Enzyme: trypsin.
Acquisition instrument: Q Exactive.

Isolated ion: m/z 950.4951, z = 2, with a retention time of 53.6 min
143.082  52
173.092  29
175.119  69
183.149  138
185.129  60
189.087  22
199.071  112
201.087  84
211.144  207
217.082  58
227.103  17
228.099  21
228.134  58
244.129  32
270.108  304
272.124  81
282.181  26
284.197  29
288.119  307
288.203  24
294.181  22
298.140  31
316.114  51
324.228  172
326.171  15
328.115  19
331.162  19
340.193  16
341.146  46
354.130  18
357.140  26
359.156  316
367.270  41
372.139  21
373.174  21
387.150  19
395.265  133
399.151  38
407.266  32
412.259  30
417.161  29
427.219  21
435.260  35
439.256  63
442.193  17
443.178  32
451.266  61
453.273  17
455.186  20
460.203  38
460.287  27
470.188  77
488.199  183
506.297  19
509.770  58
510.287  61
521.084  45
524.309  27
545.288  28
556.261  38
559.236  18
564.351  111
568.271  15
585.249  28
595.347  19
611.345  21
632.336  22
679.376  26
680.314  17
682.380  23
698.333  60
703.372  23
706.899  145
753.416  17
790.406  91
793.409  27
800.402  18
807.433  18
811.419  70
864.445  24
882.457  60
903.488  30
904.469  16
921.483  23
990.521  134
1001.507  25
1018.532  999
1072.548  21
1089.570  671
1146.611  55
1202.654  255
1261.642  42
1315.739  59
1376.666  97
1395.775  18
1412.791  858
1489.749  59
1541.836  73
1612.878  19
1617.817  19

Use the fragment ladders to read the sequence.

Precursor (2+) at m/z 950.4951: neutral mass 1898.976 Da.

y ladder, read from the C-terminal end, beginning with water plus a proton (19.018):
y1 175.119: +156.101 = R
y2 288.203: +113.084 = L/I
y3 451.266: +163.063 = Y
y4 564.351: +113.085 = L/I
y5 679.376: +115.025 = D
y6 807.433: +128.057 = Q
y7 921.483: +114.050 = N
y8 1018.532: +97.049 = P
y9 1089.570: +71.038 = A
y10 1202.654: +113.084 = L/I
y11 1315.739: +113.085 = L/I
y12 1412.791: +97.052 = P
y13 1541.836: +129.045 = E
y14 1612.878: +71.042 = A
The whole peptide (MH+) lies 287.10 above the last y ion, matching a gap, left open

b ladder, starting at 1.007 for a proton, read from the N-terminus:
b2 217.082: +216.075 = possibly D + T, or E + S (order not shown)
b3 288.119: +71.037 = A
b4 359.156: +71.037 = A
b5 488.199: +129.043 = E
b6 585.249: +97.050 = P
b7 698.333: +113.084 = L/I
b8 811.419: +113.086 = L/I
b9 882.457: +71.038 = A

That gives {216.075}AAEPLLAPNQDLYLR; these steps do not settle the rest. Each L may be isoleucine.

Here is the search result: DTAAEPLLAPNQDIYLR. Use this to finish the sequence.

216.075: DT, 216.075 by calculation
The peptide's calculated mass is 1898.974 Da.

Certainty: 99%
Ion assignments: y1 at 175.12, y2 at 288.20, y3 at 451.27, y4 at 564.35, y5 at 679.38, y6 at 807.43, y7 at 921.48, y8 at 1018.53, y8++ at 509.77, y9 at 1089.57, y9++ at 545.29, y10 at 1202.65, y11 at 1315.74, y12 at 1412.79, y12++ at 706.90, y13 at 1541.84, y14 at 1612.88, b2 at 217.08, b3 at 288.12, b4 at 359.16, b5 at 488.20, b6 at 585.25, b7 at 698.33, b8 at 811.42, b9 at 882.46, y6-NH3 at 790.41, y8-NH3 at 1001.51, y9-NH3 at 1072.55, y12-NH3 at 1395.78, b2-H2O at 199.07, b3-H2O at 270.11, b4-H2O at 341.15, b5-H2O at 470.19, b8-H2O at 793.41, b9-H2O at 864.45, a2 at 189.09, a4 at 331.16, a5 at 460.20, AA internal at 143.08, TA internal at 173.09, PL-CO internal at 183.15, AE internal at 201.09, PL internal at 211.14, EP internal at 227.10, TAA internal at 244.13, AAE internal at 272.12, LAP internal at 282.18, AEP internal at 298.14, PLL internal at 324.23, TAAE internal at 373.17, PLLA internal at 395.27, EPLL internal at 453.27, PNQD internal at 455.19, PNQDI internal at 568.27
Further peaks fit a co-eluting peptide: AIVQLDDGVSISAGDTLAR [z=2] - b2 at 185.13, b3 at 284.20, b4 at 412.26, y4 at 460.29, y6 at 632.34, y7 at 703.37, y9 at 903.49, y10 at 990.52, y12 at 1146.61, y13 at 1261.64, y14 at 1376.67, y15 at 1489.75, y16 at 1617.82